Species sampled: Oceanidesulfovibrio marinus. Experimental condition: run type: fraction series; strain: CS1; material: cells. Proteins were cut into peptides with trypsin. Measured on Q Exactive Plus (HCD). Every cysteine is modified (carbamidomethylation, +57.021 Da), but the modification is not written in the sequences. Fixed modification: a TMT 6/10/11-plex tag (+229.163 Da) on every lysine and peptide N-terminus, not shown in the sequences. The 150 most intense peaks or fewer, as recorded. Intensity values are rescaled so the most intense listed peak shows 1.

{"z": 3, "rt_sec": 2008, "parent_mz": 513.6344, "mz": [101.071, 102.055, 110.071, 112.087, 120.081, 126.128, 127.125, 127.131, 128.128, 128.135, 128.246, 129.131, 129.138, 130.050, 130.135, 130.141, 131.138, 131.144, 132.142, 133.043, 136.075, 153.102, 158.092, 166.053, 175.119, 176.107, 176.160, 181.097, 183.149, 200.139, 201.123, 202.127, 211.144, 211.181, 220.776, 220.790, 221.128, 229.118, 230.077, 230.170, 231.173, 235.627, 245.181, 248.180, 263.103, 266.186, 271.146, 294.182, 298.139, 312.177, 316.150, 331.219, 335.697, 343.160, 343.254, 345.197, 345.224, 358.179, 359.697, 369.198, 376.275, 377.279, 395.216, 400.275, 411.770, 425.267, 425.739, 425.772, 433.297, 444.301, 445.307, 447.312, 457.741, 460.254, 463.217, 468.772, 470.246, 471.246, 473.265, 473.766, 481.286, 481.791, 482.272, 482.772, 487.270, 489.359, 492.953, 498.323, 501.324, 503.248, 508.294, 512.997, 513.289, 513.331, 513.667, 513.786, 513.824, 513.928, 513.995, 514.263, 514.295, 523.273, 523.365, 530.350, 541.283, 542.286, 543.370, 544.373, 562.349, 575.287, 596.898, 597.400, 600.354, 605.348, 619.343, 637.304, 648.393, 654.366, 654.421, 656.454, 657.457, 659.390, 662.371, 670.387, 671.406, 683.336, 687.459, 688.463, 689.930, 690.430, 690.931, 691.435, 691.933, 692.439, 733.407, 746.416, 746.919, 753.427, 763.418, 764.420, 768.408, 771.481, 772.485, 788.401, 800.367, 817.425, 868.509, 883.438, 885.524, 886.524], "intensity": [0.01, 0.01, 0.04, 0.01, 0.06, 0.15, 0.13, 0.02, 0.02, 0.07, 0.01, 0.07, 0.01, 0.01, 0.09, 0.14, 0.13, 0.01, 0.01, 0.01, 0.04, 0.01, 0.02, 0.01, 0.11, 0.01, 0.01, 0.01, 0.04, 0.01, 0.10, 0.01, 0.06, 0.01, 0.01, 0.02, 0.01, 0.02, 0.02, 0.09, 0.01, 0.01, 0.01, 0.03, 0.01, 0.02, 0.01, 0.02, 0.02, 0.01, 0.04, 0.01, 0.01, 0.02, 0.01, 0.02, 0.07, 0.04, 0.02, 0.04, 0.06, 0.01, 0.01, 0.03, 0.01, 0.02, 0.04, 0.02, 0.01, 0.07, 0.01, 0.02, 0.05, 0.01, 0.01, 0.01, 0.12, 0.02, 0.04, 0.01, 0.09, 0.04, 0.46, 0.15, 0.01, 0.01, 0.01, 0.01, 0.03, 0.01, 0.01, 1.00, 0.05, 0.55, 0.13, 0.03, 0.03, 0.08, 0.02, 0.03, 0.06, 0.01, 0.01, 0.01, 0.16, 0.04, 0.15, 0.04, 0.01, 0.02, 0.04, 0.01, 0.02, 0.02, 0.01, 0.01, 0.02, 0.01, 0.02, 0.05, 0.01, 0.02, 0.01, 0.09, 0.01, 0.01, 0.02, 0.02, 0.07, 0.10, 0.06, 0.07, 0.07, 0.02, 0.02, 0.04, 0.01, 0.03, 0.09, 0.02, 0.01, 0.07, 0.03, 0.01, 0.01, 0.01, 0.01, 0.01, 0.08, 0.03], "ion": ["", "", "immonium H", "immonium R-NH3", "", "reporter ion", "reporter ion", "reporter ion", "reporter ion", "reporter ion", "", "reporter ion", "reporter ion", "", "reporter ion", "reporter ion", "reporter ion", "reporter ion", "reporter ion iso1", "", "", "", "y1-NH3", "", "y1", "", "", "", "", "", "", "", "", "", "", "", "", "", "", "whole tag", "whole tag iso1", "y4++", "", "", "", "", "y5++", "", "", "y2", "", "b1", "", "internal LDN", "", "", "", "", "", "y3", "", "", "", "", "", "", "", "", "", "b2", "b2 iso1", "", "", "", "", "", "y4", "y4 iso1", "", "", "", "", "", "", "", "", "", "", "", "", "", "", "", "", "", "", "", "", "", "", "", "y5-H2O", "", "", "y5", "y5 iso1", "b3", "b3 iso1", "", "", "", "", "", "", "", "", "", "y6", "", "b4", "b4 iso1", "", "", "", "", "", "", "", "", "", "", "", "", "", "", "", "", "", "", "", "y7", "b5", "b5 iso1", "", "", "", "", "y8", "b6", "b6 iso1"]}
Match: TIVLDNLATGHR (confidence 99%)
Monoisotopic mass: 1537.8779 Da
Mass error: +2.2 ppm
Protein's organism: Oceanidesulfovibrio marinus
Order taken from the database: none